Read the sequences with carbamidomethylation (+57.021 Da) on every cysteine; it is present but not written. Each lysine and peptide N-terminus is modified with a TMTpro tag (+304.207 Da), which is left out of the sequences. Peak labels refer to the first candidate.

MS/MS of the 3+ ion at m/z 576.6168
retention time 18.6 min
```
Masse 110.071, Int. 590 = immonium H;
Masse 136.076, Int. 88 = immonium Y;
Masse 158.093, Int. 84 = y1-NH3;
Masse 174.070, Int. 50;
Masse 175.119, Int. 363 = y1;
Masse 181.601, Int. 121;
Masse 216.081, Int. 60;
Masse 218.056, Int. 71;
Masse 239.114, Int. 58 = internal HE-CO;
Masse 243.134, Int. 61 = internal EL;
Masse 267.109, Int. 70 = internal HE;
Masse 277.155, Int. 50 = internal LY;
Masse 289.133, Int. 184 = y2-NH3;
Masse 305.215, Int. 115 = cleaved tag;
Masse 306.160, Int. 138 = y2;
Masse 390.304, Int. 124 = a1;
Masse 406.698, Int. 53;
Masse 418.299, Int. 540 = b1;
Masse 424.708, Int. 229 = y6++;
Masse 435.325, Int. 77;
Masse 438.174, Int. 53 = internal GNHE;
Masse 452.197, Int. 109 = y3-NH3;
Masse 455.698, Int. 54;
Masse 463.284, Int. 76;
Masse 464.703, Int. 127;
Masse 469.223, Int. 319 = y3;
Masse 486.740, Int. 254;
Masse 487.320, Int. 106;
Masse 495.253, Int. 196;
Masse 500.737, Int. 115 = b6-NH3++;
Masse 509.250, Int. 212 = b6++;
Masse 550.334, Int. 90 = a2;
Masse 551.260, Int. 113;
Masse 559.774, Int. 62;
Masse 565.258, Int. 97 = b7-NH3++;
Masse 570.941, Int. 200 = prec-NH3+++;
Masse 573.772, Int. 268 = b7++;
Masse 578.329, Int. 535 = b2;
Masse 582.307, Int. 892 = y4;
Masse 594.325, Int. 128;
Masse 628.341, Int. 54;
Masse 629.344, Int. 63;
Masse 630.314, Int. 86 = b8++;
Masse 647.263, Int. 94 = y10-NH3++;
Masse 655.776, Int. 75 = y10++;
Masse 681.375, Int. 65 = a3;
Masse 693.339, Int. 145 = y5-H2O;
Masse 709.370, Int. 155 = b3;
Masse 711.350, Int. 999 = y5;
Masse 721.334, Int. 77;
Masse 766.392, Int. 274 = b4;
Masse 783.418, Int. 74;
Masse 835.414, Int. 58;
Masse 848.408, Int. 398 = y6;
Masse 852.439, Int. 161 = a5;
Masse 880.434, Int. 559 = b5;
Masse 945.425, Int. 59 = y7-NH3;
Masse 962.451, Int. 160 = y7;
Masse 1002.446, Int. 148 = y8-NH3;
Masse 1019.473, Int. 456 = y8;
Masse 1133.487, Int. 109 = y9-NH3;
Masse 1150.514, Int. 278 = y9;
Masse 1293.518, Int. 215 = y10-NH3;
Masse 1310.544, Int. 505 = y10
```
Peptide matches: {"LCMGNHELYMR": 0.99}
Molecular formula: C67[13C]7H119N19[15N]2O20S3
Mass error: +0.4 ppm
Matched intensity: 85%
Specificity: one end was not made by the enzyme

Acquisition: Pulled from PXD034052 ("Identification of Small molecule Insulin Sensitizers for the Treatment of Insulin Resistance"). The analysed material came from Mus musculus. The sample: multiplex: pooled TMTpro-16plex channels of mixed experimental conditions. Proteins were subjected to digestion with trypsin. These are HCD spectra acquired on Orbitrap Eclipse.